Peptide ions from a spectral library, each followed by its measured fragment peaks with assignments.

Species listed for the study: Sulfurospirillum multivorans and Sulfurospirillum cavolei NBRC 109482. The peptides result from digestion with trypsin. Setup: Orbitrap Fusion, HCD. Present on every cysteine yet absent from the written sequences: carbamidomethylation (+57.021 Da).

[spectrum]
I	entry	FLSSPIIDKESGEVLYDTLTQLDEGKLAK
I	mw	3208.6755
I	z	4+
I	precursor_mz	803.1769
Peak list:
{120.081, 85} immonium F
{129.102, 11} y1-H2O
{136.076, 24} immonium Y
{147.113, 9} y1
{159.092, 4}
{173.454, 14}
{183.149, 6} int. PI-CO
{187.108, 8}
{201.123, 6} y2-NH3
{211.144, 8} int. PI
{215.103, 8}
{218.150, 7} y2
{233.165, 100} a2
{235.108, 5}
{261.160, 36} b2
{284.124, 15}
{302.135, 7}
{330.181, 6} b3-H2O
{331.234, 6} y3
{345.225, 7}
{348.192, 6} b3
{357.213, 6} int. IDK
{385.208, 7} int. LSSP
{417.214, 6} b4-H2O
{431.193, 20}
{439.255, 4} int. PIID
{449.203, 8}
{516.351, 6} y5
{535.284, 6}
{551.809, 7} y10++
{589.294, 7}
{645.394, 10} y6
{658.877, 5} y12++
{682.353, 5}
{716.390, 6} y13++
{759.401, 8}
{760.423, 17} y7
{783.397, 5}
{789.857, 9}
{797.922, 10} y14++
{839.391, 5}
{840.423, 23}
{854.463, 7} y15++
{868.428, 5}
{873.506, 17} y8
{925.828, 18} y25+++
{969.489, 5}
{983.850, 19} y27+++
{987.491, 12}
{1001.564, 12} b9
{1025.991, 5}
{1044.512, 66}
{1060.492, 18}
{1068.560, 5}
{1102.612, 29} y10
{1143.553, 5}
{1157.596, 17}
{1215.696, 7} y11
{1226.627, 8} y22++
{1242.624, 6}
{1283.169, 5}
{1316.745, 4} y12
{1355.708, 5}
{1431.772, 8} y13
Assignment confidence: confident

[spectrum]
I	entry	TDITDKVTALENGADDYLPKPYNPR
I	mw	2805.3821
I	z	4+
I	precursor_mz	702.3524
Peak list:
{110.071, 11}
{120.081, 21}
{129.102, 32}
{136.076, 27} immonium Y
{147.113, 10}
{157.134, 10}
{159.092, 16}
{159.113, 12}
{171.076, 12}
{173.129, 31}
{187.108, 18}
{189.087, 17} a2
{201.123, 18}
{215.139, 20}
{217.082, 36} b2
{226.155, 17}
{242.150, 14}
{243.134, 66}
{244.166, 14}
{251.121, 30}
{272.172, 13} y2
{279.116, 100}
{282.181, 9}
{293.113, 34}
{311.124, 14}
{330.166, 10} b3
{390.202, 14}
{392.200, 63}
{424.208, 25}
{436.243, 15} y7++
{493.249, 16}
{521.243, 43}
{574.317, 15} y9++
{631.831, 12} y10++
{646.332, 51} y5
{689.344, 16} y11++
{724.861, 12} y12++
{729.413, 10}
{753.375, 37} y13++
{759.348, 14}
{773.406, 10} b7
{775.028, 9}
{784.873, 9}
{791.881, 14}
{796.031, 15}
{796.362, 35}
{799.878, 20}
{801.883, 9} y14-NH3++
{810.396, 53} y14++
{859.893, 8}
{865.910, 8} y15-H2O++
{866.407, 23} y15-NH3++
{871.480, 98} y7
{874.916, 26} y15++
{890.445, 9}
{918.931, 17}
{927.479, 10} b9-H2O
{945.491, 30} b9
{984.564, 11} y8
{992.466, 15}
{1017.500, 11} y18++
{1056.986, 11}
{1058.573, 8} b10
{1138.518, 18}
Assignment confidence: confident

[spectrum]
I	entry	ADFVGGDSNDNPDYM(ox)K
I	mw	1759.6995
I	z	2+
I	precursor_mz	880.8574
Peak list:
{110.071, 38}
{120.081, 40} immonium F
{129.102, 14} y1-H2O
{147.113, 16} y1
{155.093, 7}
{173.451, 6}
{203.121, 10}
{219.149, 9}
{260.197, 21}
{266.125, 27}
{294.148, 7} y2
{329.145, 13}
{334.140, 36} b3
{350.164, 12}
{368.175, 50}
{370.170, 6}
{385.201, 11}
{389.239, 8}
{457.212, 6} y3
{476.271, 17}
{492.209, 15}
{496.234, 23}
{591.299, 9}
{605.294, 11} y5-CH4SO
{609.318, 8}
{610.321, 9}
{669.292, 21} y5
{747.370, 7}
{747.872, 12}
{750.348, 6}
{750.849, 11}
{755.883, 7}
{756.384, 9}
{764.387, 18}
{764.888, 59}
{765.389, 100}
{783.335, 7} y6
{807.392, 8}
{814.422, 6}
{814.924, 8}
{820.443, 8}
{821.445, 8}
{839.372, 6}
{840.375, 8}
{840.888, 15}
{862.925, 9}
{871.438, 16}
{919.510, 7}
{920.513, 8}
{939.443, 9}
{1035.541, 11}
{1149.564, 12}
{1150.567, 21}
{1262.649, 12}
{1263.651, 30}
{1264.512, 16} y12-CH4SO
{1271.485, 7} y11
{1284.615, 7}
{1328.507, 25} y12
{1373.690, 6}
{1374.690, 11}
{1391.710, 13}
{1392.712, 16}
{1500.690, 7}
Assignment confidence: confident

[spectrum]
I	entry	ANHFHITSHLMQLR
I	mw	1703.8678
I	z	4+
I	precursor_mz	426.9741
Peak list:
{110.071, 100} immonium H
{120.081, 18} immonium F
{129.102, 8}
{141.066, 11}
{147.113, 4}
{158.092, 9} a2
{166.061, 5}
{169.061, 9} b2-NH3
{169.133, 6}
{175.119, 22} y1
{179.093, 5}
{186.087, 4} b2
{197.103, 12} int. SH-CO
{217.137, 4}
{223.155, 13} int. HI-CO
{225.098, 7} int. SH
{235.083, 9}
{251.150, 15} int. HI
{252.109, 10} int. NH
{257.140, 9} int. HF-CO
{260.106, 5} int. MQ
{271.176, 6} y2-NH3
{281.630, 10}
{285.135, 21} int. HF
{288.203, 10} y2
{290.143, 11}
{304.140, 4} b5++
{306.120, 5} b3-NH3
{323.146, 10} b3
{326.146, 5} int. TSH
{334.163, 5}
{338.182, 7} int. SHL
{339.839, 5}
{398.219, 4} int. FHI
{398.251, 5} y3-H2O
{399.225, 19} y6++
{404.183, 6}
{415.184, 4}
{416.262, 43} y3
{416.714, 7}
{439.230, 5} int. HITS
{442.742, 8} y7++
{453.188, 4} b4-NH3
{470.215, 6} b4
{493.266, 13} y8++
{500.741, 6}
{507.269, 5} y12+++
{509.255, 9}
{514.247, 5} b9-H2O++
{523.253, 5} b9++
{530.276, 5} y4-NH3
{547.303, 87} y4
{549.808, 7} y9++
{579.279, 4} a5
{590.247, 6} b5-NH3
{607.274, 9} b5
{618.339, 4} y10++
{660.387, 52} y5
{720.359, 4} b6
{797.446, 9} y6
{884.478, 11} y7
{890.429, 4} b8-H2O
{985.526, 14} y8
{1098.609, 5} y9
Assignment confidence: confident

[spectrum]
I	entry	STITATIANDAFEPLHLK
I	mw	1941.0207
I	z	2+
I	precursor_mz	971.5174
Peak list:
{110.071, 7} immonium H
{120.081, 9} immonium F
{129.102, 13} y1-H2O
{136.076, 10}
{147.113, 10} y1
{159.092, 8}
{173.092, 6} int. TA
{173.452, 46}
{175.119, 6}
{187.144, 6} int. TI-CO
{189.087, 10} b2
{197.128, 6} int. TI-H2O
{215.139, 14} int. TI
{251.150, 7} int. LH
{256.129, 6} int. TAT-H2O
{260.197, 9} y2
{268.165, 7}
{274.140, 7} int. TAT
{284.160, 26} b3-H2O
{298.176, 6}
{302.171, 8} b3
{325.150, 11}
{343.161, 9}
{348.203, 5} int. PLH
{367.198, 7}
{369.213, 12}
{385.208, 18} b4-H2O
{397.256, 17} y3
{403.219, 22} b4
{420.223, 5}
{426.199, 5}
{438.235, 18}
{456.245, 20} b5-H2O
{474.255, 8} b5
{521.272, 14}
{539.283, 30}
{557.293, 30} b6-H2O
{575.304, 11} b6
{607.393, 74} y5
{634.356, 9}
{640.367, 8}
{652.367, 16}
{670.378, 15} b7-H2O
{718.425, 7} y6-H2O
{736.435, 14} y6
{820.936, 7} y15++
{824.427, 6}
{883.504, 16} y7
{894.457, 6}
{954.542, 27} y8
{963.013, 7} prec-NH3++
{995.456, 7}
{1069.569, 16} y9
{1083.524, 8}
{1108.543, 9}
{1154.566, 8}
{1183.611, 51} y10
{1237.627, 7} y11-NH3
{1254.649, 100} y11
{1340.623, 12}
{1367.733, 31} y12
{1468.780, 37} y13
{1539.816, 18} y14
{1640.863, 10} y15
Assignment confidence: confident